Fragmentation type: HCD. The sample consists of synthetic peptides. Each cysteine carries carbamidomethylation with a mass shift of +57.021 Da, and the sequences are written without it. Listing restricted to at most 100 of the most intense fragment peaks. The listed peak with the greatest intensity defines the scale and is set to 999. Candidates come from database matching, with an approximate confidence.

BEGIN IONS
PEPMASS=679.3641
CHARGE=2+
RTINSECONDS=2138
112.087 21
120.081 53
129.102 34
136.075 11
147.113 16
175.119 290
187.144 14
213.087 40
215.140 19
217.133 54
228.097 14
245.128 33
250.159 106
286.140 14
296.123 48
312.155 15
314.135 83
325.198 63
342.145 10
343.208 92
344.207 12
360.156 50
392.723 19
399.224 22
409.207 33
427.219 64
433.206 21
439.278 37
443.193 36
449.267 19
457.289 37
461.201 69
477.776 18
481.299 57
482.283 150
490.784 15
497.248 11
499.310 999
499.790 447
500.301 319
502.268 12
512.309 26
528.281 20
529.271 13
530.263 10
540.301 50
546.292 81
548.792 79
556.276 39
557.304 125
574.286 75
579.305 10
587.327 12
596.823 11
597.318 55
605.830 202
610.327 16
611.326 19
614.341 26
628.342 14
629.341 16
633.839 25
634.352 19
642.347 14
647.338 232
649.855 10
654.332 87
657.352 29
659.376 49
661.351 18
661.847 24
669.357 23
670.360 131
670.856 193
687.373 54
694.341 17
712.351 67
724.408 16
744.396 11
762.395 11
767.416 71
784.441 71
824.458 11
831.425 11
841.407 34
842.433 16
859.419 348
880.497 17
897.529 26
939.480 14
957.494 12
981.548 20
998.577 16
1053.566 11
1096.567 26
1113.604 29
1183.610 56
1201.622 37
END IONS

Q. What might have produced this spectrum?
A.
  FPDTLLGDPARR 0.99

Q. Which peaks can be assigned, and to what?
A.
y4+ 499.310
y9++ 499.790
b8+ 859.419
y1+ 175.119
y11++ 605.830
precursor-NH3++ 670.856
y4-NH3+ 482.283
precursor-H2O++ 670.360
y10++ 557.304
y6-NH3+ 654.332
PDT internal 314.135
a5+ 546.292
y10-NH3++ 548.792
b5+ 574.286
y7+ 784.441
y7-NH3+ 767.416
b4+ 461.201
PDTL internal 427.219
PAR internal 325.198
y4-H2O+ 481.299
b11+ 1183.610
a2+ 217.133
b6+ 687.373
Imm-F 120.081
b3+ 360.156
PDTLL internal 540.301
a6+ 659.376
PDT-H2O internal 296.123
PD internal 213.087
b5-H2O+ 556.276
b4-H2O+ 443.193
b8-H2O+ 841.407
b2+ 245.128
y10+ 1113.604
y5+ 614.341
y8+ 897.529
y10-NH3+ 1096.567
b6-H2O+ 669.357
LLGD internal 399.224
Imm-R-NH3 112.087
a4+ 433.206
y9-NH3+ 981.548
y8++ 449.267
y7++ 392.723
TL internal 215.140
y8-NH3+ 880.497
y9+ 998.577
y9-H2O++ 490.784
TL-CO internal 187.144
LGD internal 286.140
b7+ 744.396
a8+ 831.425
y11-H2O++ 596.823
b3-H2O+ 342.145

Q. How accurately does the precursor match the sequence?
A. That is an error of -1.0 ppm, since the calculated m/z is 679.3648.

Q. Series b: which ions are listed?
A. b2, b3, b4, b5, b6, b7, b8 and b11.